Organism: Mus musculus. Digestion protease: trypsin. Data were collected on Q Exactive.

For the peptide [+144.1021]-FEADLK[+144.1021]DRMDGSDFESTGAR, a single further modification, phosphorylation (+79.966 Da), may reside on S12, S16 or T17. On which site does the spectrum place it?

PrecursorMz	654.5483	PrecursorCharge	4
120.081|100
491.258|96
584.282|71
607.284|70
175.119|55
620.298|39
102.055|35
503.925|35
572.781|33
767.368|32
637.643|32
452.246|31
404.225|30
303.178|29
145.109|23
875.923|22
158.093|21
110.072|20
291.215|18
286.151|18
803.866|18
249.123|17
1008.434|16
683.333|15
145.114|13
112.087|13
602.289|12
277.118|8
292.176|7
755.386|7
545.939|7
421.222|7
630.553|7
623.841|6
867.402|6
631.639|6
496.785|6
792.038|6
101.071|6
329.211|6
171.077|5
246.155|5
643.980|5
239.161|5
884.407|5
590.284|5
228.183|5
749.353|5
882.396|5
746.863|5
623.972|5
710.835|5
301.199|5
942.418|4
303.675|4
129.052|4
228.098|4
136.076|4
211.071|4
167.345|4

A modification at S12 accounts for y5 at 491.258, y6 at 620.298 and y7 at 767.368, whereas one at S16 does not. The observation of y5 at 491.258, y6 at 620.298 and y7 at 767.368 is consistent with S12 and inconsistent with T17. [+144.1021]-FEADLK[+144.1021]DRMDGS[+79.9663]DFESTGAR, modified at S12.

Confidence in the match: 0.99
Peak identities:
y1 175.119
y2 246.155
y3 303.178
y4 404.225
y5 491.258
y6 620.298
y7 767.368
y8 882.396
b1 292.176
b2 421.222
b4 607.284
b6++ 496.785
b10++ 755.386
b10+++ 503.925
b12++ 867.402
y1-NH3 158.093
y3-NH3 286.151
y6-H2O 602.289
y7-H2O 749.353
y10-H3PO4 1008.434
b8-NH3++ 623.841
b10-NH3++ 746.863
b13-H3PO4++ 875.923
int. FE-CO 249.123
int. FE 277.118
imm E 102.055
imm R-NH3 112.087
imm F 120.081
tag ion 145.109